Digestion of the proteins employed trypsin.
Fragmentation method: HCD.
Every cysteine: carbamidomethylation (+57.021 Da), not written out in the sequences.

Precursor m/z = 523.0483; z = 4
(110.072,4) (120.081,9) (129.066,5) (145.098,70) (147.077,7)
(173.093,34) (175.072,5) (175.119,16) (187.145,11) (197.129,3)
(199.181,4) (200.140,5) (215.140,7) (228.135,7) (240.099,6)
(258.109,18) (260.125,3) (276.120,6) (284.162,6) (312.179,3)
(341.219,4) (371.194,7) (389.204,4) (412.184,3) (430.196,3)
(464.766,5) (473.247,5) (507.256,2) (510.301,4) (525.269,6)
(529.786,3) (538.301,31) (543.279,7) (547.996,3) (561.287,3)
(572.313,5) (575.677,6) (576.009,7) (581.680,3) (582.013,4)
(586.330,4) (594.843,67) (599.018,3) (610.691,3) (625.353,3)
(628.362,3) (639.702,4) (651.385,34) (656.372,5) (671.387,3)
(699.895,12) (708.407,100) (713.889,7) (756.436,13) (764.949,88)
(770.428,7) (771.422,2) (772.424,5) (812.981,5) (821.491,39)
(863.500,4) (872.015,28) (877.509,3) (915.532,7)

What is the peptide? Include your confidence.
TASSTLLNILFRFGQKHR
How sure: 99%

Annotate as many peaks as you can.
* 110.07 = imm(H)
* 120.08 = imm(F)
* 145.10 = a2
* 147.08 = int SS-28
* 173.09 = b2
* 175.07 = int SS
* 175.12 = y1
* 187.15 = int TL-28
* 197.13 = int TL-18
* 200.14 = int LN-28
* 215.14 = int TL
* 228.14 = int LN
* 258.11 = int SST-18
* 260.13 = b3
* 276.12 = int SST
* 312.18 = y2
* 341.22 = int LLN
* 389.20 = int SSTL
* 430.20 = b5-18
* 464.77 = y7^2+
* 510.30 = y12^3+
* 529.79 = y8-17^2+
* 538.30 = y8^2+
* 543.28 = b6-18
* 548.00 = y13^3+
* 561.29 = b6
* 581.68 = y14^3+
* 582.01 = y14^3+ isotope
* 586.33 = y9-17^2+
* 594.84 = y9^2+
* 610.69 = y15^3+
* 625.35 = y5
* 639.70 = y16^3+
* 651.39 = y10^2+
* 699.90 = y11-17^2+
* 708.41 = y11^2+
* 756.44 = y12-17^2+
* 764.95 = y12^2+
* 772.42 = y6
* 812.98 = y13-17^2+
* 821.49 = y13^2+
* 863.50 = y14-17^2+
* 872.02 = y14^2+
* 915.53 = y15^2+